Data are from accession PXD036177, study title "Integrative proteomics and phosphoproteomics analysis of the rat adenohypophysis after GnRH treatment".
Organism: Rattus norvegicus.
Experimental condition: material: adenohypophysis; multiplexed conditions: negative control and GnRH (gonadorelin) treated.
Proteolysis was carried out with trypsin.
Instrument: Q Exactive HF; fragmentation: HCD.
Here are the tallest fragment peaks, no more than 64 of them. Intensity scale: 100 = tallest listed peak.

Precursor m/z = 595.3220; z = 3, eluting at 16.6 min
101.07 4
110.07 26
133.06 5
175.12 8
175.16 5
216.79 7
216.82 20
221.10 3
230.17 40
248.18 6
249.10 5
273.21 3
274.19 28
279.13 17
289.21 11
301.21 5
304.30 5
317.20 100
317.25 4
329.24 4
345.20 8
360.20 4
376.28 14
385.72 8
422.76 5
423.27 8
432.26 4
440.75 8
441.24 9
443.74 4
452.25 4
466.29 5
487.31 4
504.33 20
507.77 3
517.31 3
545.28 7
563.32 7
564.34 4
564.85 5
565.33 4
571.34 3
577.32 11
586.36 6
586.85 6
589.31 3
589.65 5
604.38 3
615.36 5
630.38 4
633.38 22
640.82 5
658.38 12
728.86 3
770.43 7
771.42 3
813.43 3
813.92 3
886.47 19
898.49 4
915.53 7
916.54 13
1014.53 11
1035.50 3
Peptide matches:
- [TMT6plex]-VHTGFDQHEQK[TMT6plex] (prob. 0.99)
Elemental formula: C73[13C]8H124N20[15N]2O23 | Monoisotopic mass: 1782.9419 Da | Precursor error: +1.3 ppm | Bond coverage: 8 of 10 | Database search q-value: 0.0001 | Neutral mass: 1782.944 Da | Order taken from the database: T3-F5
Explained peaks:
y1	376.28
y2	504.33
y3	633.38
y4	770.43
y4^2	385.72
y5	898.49
b1	329.24
b2	466.29
b5	771.42
b6	886.47
b6^2	443.74
b7	1014.53
b7^2	507.77
b9^2	640.82
y2-NH3	487.31
y3-H2O	615.36
y5-H2O^2	440.75
y5-NH3^2	441.24
prec-H2O^3	589.31
prec-NH3^3	589.65
Imm-Q	101.07
Imm-H	110.07
cleaved tag	230.17